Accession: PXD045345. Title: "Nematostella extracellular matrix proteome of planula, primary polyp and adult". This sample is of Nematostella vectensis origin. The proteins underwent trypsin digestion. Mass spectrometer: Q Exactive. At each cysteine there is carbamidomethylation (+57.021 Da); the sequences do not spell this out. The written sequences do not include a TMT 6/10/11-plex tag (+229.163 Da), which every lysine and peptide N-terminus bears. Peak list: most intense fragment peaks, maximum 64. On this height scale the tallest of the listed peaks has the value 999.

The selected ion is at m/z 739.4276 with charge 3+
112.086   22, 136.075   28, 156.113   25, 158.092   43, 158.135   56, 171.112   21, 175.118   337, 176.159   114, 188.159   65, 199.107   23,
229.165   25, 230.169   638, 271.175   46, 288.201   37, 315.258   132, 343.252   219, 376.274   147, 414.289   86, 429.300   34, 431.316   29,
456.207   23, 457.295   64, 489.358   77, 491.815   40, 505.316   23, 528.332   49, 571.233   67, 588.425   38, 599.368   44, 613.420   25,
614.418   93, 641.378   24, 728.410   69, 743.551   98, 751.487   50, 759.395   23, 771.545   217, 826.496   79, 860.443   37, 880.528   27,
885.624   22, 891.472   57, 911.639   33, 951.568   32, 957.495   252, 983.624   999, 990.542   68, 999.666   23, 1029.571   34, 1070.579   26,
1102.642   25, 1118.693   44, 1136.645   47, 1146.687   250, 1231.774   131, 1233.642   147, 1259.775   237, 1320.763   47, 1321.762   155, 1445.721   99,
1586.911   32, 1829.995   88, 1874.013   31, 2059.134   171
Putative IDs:
  LAKPDYLPTEQDVLR	99%
Modifications: only the fixed ones | Elemental formula: C95[13C]8H168N22[15N]2O29 | Monoisotopic mass: 2215.2618 Da | Error: -0.4 ppm | Bond coverage: 12 of 14 | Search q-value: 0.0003 | Protein: Guanine nucleotide-binding protein subunit alpha (NEMVEDRAFT_v1g242737, A7S470) | Protein positions: 161-175 | Protein's organism: Nematostella vectensis | Observed mass: 2215.261 Da | Order taken from the database: P4-D5, Q11-D12
Peak labels:
112.086   22 R-NH3 immonium, 136.075   28 Y immonium, 156.113   25 unassigned, 158.092   43 y1-NH3, 158.135   56 unassigned, 171.112   21 internal PT-CO, 175.118   337 y1, 176.159   114 unassigned, 188.159   65 unassigned, 199.107   23 internal PT,
229.165   25 unassigned, 230.169   638 intact tag, 271.175   46 y2-NH3, 288.201   37 y2, 315.258   132 a1, 343.252   219 b1, 376.274   147 unassigned, 414.289   86 b2, 429.300   34 internal AK, 431.316   29 unassigned,
456.207   23 internal PTEQ, 457.295   64 unassigned, 489.358   77 unassigned, 491.815   40 unassigned, 505.316   23 unassigned, 528.332   49 unassigned, 571.233   67 internal PTEQD, 588.425   38 unassigned, 599.368   44 unassigned, 613.420   25 unassigned,
614.418   93 unassigned, 641.378   24 internal AKPD, 728.410   69 unassigned, 743.551   98 a3, 751.487   50 unassigned, 759.395   23 y6, 771.545   217 b3, 826.496   79 unassigned, 860.443   37 y7, 880.528   27 unassigned,
885.624   22 unassigned, 891.472   57 unassigned, 911.639   33 unassigned, 951.568   32 unassigned, 957.495   252 y8, 983.624   999 b5, 990.542   68 unassigned, 999.666   23 unassigned, 1029.571   34 unassigned, 1070.579   26 y9,
1102.642   25 unassigned, 1118.693   44 a6, 1136.645   47 unassigned, 1146.687   250 b6, 1231.774   131 a7, 1233.642   147 y10, 1259.775   237 b7, 1320.763   47 unassigned, 1321.762   155 unassigned, 1445.721   99 y12,
1586.911   32 b10, 1829.995   88 b12, 1874.013   31 y14, 2059.134   171 unassigned